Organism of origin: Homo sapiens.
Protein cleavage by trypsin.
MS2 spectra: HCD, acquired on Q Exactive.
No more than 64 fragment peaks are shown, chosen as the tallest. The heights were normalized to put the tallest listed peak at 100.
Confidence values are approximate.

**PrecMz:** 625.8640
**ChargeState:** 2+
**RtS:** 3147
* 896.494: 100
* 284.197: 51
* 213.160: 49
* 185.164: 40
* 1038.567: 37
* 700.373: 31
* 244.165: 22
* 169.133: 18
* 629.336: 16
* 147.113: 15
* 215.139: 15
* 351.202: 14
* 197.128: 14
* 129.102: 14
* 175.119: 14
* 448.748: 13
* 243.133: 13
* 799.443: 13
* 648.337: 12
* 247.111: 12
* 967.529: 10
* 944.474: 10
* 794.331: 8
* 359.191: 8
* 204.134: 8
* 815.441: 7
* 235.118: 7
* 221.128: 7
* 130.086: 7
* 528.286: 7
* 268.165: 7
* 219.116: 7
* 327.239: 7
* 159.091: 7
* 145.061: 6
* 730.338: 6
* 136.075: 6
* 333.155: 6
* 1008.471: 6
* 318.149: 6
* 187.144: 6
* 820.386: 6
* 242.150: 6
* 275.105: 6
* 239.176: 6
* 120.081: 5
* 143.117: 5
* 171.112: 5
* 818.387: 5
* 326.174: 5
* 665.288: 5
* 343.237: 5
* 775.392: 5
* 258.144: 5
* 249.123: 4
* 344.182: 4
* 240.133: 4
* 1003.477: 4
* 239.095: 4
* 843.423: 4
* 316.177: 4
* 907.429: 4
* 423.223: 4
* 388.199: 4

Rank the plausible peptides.
LVAAPVATANPAR (almost certain, 99%)

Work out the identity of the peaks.
m/z 143.117: internal VA-CO
m/z 169.133: internal PV-CO
m/z 171.112: internal VA
m/z 175.119: y1+
m/z 185.164: a2+
m/z 197.128: internal PV
m/z 213.160: b2+
m/z 240.133: internal AAP
m/z 242.150: internal VAA
m/z 268.165: internal APV
m/z 284.197: b3+
m/z 448.748: y9++
m/z 528.286: y5+
m/z 629.336: y6+
m/z 700.373: y7+
m/z 799.443: y8+
m/z 896.494: y9+
m/z 967.529: y10+
m/z 1038.567: y11+